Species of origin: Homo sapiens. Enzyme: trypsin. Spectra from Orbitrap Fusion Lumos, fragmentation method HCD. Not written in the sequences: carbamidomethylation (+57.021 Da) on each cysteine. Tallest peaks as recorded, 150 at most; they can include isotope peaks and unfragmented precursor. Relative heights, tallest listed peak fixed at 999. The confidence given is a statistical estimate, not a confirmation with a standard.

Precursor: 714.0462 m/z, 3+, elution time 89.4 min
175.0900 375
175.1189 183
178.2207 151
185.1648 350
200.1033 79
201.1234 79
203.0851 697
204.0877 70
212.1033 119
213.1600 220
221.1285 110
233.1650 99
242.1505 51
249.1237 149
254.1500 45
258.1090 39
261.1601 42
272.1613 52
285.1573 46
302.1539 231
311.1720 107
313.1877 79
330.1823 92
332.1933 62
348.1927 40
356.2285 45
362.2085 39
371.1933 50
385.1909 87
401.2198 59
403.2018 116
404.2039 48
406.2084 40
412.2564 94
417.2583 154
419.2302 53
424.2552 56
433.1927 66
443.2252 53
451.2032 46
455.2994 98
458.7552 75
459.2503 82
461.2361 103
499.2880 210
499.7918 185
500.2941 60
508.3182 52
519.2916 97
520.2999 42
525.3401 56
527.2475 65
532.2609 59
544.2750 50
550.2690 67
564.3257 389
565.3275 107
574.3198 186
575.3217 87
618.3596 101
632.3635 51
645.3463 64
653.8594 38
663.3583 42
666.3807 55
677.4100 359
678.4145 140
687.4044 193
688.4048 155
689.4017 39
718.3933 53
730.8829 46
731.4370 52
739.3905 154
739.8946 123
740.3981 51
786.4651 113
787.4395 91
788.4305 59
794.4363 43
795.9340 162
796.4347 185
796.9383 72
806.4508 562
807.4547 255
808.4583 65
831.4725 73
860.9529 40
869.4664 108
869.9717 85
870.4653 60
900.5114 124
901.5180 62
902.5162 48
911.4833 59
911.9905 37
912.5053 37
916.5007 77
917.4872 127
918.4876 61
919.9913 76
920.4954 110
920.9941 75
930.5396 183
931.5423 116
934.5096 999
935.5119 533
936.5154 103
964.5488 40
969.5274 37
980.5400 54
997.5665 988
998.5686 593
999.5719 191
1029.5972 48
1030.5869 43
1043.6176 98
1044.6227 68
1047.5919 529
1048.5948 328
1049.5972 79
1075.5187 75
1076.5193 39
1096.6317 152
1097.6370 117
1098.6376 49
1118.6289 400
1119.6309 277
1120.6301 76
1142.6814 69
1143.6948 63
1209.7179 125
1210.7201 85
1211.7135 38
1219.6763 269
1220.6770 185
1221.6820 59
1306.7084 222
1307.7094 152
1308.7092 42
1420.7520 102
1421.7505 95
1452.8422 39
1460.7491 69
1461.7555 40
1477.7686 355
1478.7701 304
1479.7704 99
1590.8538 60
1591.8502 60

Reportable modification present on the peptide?
Yes, modified as follows: a diglycine remnant of ubiquitin on K17.

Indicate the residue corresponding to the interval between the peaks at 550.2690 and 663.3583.
The gap is 113.0893, which matches leucine or isoleucine (L/I), residue mass 113.0841.

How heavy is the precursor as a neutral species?
That works out to 2139.117 Da: (m/z − 1.00728) × 3.

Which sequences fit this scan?
MAVTFIGNSTAIQELFK(+114.04)R (prob. 0.99)

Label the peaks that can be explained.
- 175.0900: a_2
- 175.1189: y_1
- 201.1234: internal VT
- 203.0851: b_2
- 204.0877: b_2 isotope
- 221.1285: internal TF-CO
- 233.1650: internal FI-CO
- 242.1505: internal IQ
- 249.1237: internal TF
- 254.1500: internal AVT-H2O
- 258.1090: internal QE
- 261.1601: internal FI
- 272.1613: internal AVT
- 285.1573: internal IGN
- 302.1539: b_3
- 313.1877: internal AIQ
- 330.1823: internal VTF-H2O
- 348.1927: internal VTF
- 362.2085: internal TFI
- 371.1933: internal IQE
- 385.1909: b_4-H2O
- 403.2018: b_4
- 404.2039: b_4 isotope
- 417.2583: y_2
- 419.2302: internal AVTF
- 458.7552: y_6-H2O++
- 459.2503: y_6-NH3++
- 532.2609: b_5-H2O
- 550.2690: b_5
- 564.3257: y_3
- 565.3275: y_3 isotope
- 645.3463: b_6-H2O
- 653.8594: y_10++
- 663.3583: b_6
- 677.4100: y_4
- 678.4145: y_4 isotope
- 730.8829: y_12-NH3++
- 739.3905: y_12++
- 739.8946: y_12++ isotope
- 740.3981: y_12++ 2nd isotope
- 795.9340: y_13++
- 796.4347: y_13++ isotope
- 796.9383: y_13++ 2nd isotope
- 806.4508: y_5
- 807.4547: y_5 isotope
- 808.4583: y_5 2nd isotope
- 860.9529: y_14-NH3++
- 869.4664: y_14++
- 869.9717: y_14++ isotope
- 911.4833: y_15-NH3++
- 911.9905: y_15-NH3++ isotope
- 916.5007: y_6-H2O
- 917.4872: y_6-NH3
- 918.4876: y_6-NH3 isotope
- 919.9913: y_15++
- 920.4954: y_15++ isotope
- 920.9941: y_15++ 2nd isotope
- 934.5096: y_6
- 935.5119: y_6 isotope
- 936.5154: y_6 2nd isotope
- 969.5274: y_16++
- 1047.5919: y_7
- 1048.5948: y_7 isotope
- 1049.5972: y_7 2nd isotope
- 1075.5187: b_11-H2O
- 1076.5193: b_11-H2O isotope
- 1118.6289: y_8
- 1119.6309: y_8 isotope
- 1120.6301: y_8 2nd isotope
- 1219.6763: y_9
- 1220.6770: y_9 isotope
- 1221.6820: y_9 2nd isotope
- 1306.7084: y_10
- 1307.7094: y_10 isotope
- 1308.7092: y_10 2nd isotope
- 1420.7520: y_11
- 1421.7505: y_11 isotope
- 1460.7491: y_12-NH3
- 1461.7555: y_12-NH3 isotope
- 1477.7686: y_12
- 1478.7701: y_12 isotope
- 1479.7704: y_12 2nd isotope
- 1590.8538: y_13
- 1591.8502: y_13 isotope

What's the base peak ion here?
Identity of m/z 934.5096: y_6 - the last 6 residues (QELFKR), charge 1+.

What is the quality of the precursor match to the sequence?
The m/z should be 714.0455 in theory, so the error is +1.0 ppm.

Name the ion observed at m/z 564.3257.
That peak, m/z 564.3257, is y_3: the last 3 residues (FKR), charge 1+.

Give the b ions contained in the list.
b2, b3, b4, b5 and b6.